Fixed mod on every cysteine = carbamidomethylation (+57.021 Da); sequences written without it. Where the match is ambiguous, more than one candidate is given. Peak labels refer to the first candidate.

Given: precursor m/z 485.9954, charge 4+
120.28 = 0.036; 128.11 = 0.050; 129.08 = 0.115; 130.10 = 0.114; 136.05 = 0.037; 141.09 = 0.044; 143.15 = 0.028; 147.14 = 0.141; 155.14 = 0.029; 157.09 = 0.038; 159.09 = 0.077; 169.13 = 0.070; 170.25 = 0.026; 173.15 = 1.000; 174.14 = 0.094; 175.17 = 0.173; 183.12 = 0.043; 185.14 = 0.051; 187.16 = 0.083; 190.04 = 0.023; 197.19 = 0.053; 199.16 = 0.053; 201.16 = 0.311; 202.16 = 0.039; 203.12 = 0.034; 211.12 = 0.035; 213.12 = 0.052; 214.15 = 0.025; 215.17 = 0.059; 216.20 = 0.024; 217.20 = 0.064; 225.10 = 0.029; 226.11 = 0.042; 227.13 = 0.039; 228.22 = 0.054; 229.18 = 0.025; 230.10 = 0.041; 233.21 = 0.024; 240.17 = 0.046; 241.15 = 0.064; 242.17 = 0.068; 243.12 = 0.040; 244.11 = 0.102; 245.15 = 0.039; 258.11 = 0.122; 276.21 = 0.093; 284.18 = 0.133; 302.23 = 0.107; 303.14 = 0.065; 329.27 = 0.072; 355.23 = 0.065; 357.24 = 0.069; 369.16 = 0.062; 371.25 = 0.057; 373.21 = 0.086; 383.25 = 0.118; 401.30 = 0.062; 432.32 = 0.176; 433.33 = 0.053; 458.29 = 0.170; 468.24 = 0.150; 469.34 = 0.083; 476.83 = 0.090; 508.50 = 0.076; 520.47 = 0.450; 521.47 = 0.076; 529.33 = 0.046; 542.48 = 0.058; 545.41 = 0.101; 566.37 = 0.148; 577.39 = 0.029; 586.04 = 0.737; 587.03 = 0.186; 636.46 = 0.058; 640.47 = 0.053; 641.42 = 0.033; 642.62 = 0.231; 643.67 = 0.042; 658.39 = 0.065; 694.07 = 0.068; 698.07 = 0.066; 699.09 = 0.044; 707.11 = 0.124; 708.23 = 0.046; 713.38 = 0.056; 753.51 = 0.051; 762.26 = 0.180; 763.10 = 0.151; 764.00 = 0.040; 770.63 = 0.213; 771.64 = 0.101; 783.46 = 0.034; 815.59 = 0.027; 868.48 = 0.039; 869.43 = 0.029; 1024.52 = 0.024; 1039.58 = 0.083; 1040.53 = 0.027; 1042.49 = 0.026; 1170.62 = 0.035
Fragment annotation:
- y1 +R, 175.17
- y12^2 or b12^2, 586.04
ID: [Acetyl]-MAALVVSGAAEQGGRDGPGR
How sure: low, 55%
Precursor neutral mass: 1939.952 Da

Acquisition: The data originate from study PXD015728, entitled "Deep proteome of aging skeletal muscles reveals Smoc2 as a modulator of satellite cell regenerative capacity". Sample from Homo sapiens. Proteolysis was carried out with trypsin. Spectra from Orbitrap Fusion Lumos. Low-resolution MS/MS; allow 0.5 m/z on fragment masses.